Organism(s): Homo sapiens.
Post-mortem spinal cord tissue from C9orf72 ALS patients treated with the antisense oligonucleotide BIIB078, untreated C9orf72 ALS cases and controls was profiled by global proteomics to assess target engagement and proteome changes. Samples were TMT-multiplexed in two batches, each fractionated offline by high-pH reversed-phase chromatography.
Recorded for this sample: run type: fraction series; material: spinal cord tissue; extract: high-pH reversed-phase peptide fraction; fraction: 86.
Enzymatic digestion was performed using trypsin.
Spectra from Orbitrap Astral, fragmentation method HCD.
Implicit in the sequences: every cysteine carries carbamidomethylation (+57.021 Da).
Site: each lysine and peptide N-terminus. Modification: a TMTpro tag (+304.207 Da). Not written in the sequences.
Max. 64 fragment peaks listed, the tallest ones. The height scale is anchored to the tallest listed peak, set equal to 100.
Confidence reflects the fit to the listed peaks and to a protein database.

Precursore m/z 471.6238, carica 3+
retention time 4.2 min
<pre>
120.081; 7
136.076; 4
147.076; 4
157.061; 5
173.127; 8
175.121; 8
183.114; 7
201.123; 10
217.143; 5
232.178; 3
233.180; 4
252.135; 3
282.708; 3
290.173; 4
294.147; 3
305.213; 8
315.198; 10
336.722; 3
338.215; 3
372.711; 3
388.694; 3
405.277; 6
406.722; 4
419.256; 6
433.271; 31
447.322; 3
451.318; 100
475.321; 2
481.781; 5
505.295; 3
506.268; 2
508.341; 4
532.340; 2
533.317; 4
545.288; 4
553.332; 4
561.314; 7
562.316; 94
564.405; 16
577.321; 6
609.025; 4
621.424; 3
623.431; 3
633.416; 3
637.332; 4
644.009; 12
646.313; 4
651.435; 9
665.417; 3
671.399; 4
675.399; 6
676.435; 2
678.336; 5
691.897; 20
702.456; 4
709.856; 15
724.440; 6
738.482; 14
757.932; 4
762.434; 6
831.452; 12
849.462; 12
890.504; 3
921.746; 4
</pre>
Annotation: y1 451.318, y2 564.405, y2²⁺ 282.708, y3 651.435, b1 433.271, b2 562.316, b3 675.399, b4 762.434, b5 849.462, b2-NH3 545.288, b5-H2O 831.452, a1 405.277, internal IS-CO 173.127, internal IS-H2O 183.114, internal IS 201.123, whole tag 305.213
Peptide matches:
  QEISSLK	0.50
  QELSSLK	0.50
Neutral mass: 1411.850 Da